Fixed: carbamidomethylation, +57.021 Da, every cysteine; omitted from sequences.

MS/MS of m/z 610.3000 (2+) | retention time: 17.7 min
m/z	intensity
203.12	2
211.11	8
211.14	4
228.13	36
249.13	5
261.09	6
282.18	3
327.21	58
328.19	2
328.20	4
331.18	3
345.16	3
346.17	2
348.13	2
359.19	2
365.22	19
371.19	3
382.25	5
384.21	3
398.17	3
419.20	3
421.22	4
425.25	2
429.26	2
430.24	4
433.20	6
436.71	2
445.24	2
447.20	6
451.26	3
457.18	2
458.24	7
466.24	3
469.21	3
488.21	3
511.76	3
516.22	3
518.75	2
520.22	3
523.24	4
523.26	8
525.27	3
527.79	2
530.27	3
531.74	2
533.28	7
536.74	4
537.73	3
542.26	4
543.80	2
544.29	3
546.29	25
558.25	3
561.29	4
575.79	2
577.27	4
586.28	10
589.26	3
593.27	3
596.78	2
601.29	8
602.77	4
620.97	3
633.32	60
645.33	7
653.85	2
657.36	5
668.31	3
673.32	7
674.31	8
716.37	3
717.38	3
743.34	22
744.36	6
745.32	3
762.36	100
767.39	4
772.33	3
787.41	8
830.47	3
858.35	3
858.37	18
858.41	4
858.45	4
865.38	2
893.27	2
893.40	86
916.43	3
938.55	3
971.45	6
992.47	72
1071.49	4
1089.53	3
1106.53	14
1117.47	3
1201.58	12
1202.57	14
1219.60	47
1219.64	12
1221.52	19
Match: LNVMESLEER
How sure: 0.99
Other possibilities: -
Modified residues: none | Monoisotopic mass: 1218.5914 Da | Bonds covered: 7 of 9 | Organism: Akkermansia muciniphila | Observed mass: 1218.585 Da
Peak labels: 433.20 -> y3, 546.29 -> y4, 633.32 -> y5, 762.36 -> y6, 893.40 -> y7, 447.20 -> y7 2+, 992.47 -> y8, 228.13 -> b2, 458.24 -> b4, 674.31 -> b6, 787.41 -> b7, 916.43 -> b8, 744.36 -> y6-H2O, 211.11 -> b2-NH3, 601.29 -> precursor-H2O 2+, 1219.60 -> precursor, 345.16 -> int. NVM

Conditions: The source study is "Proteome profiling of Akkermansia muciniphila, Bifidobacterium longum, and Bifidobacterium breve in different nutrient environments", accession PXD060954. Sample: Akkermansia muciniphila ATCC BAA-835. Sample details: strain: ATCC BAA-835; treatment: monoculture; medium: BHI base medium; material: cell pellet; time: 24 h. Digestion protease: trypsin. Analysis was carried out on timsTOF Pro.